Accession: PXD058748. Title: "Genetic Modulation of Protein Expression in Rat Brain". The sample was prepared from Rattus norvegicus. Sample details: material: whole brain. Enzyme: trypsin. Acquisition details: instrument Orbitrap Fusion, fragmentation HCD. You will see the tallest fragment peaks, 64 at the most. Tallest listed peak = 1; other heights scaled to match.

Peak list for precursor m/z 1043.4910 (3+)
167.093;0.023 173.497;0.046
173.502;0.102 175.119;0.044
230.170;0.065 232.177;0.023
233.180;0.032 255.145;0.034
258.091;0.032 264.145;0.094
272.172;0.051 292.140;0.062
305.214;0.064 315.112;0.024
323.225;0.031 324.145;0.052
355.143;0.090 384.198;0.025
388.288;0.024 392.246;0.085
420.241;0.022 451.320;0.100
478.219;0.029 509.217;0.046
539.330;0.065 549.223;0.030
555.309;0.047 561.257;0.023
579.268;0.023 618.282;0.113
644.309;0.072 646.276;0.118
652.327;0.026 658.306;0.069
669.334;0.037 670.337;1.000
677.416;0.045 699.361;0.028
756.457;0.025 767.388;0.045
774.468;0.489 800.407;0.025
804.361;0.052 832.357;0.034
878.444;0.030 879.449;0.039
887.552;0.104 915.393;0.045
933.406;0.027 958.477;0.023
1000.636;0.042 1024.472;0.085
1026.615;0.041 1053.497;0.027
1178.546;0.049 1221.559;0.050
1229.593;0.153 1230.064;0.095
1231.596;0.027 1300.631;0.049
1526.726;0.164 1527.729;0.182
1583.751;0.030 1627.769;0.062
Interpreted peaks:
m/z 175.119: y1
m/z 255.145: y2-NH3
m/z 258.091: internal PC(+57.02)
m/z 272.172: y2
m/z 292.140: internal PGH
m/z 305.214: cleaved tag
m/z 315.112: internal C(+57.02)PG
m/z 324.145: internal HW
m/z 355.143: internal PPC(+57.02)
m/z 392.246: b1
m/z 478.219: internal PGHW
m/z 509.217: internal PPC(+57.02)PG
m/z 539.330: y5
m/z 549.223: internal PC(+57.02)PGH
m/z 555.309: b2
m/z 579.268: internal PGHWT
m/z 646.276: internal PPC(+57.02)PGH
m/z 652.327: b3-H2O
m/z 658.306: b9++
m/z 670.337: b3
m/z 699.361: y6
m/z 767.388: b4
m/z 800.407: y7
m/z 958.477: y9
m/z 1024.472: b6
m/z 1178.546: b8
m/z 1221.559: y23-NH3++
m/z 1229.593: y12
m/z 1230.064: y23++
m/z 1300.631: y13
m/z 1526.726: y15
m/z 1527.729: y15 iso1
m/z 1627.769: y16
First choice: (+304.21)-SYDPPC(+57.02)PGHWTPEAPSSGTTC(+57.02)PGLPR
Est. probability: 99%
Other contenders: none in contention
Calculated monoisotopic mass: 3127.4452 Da
Share of listed intensity explained: 61%
Cleavages seen: 17 of 25
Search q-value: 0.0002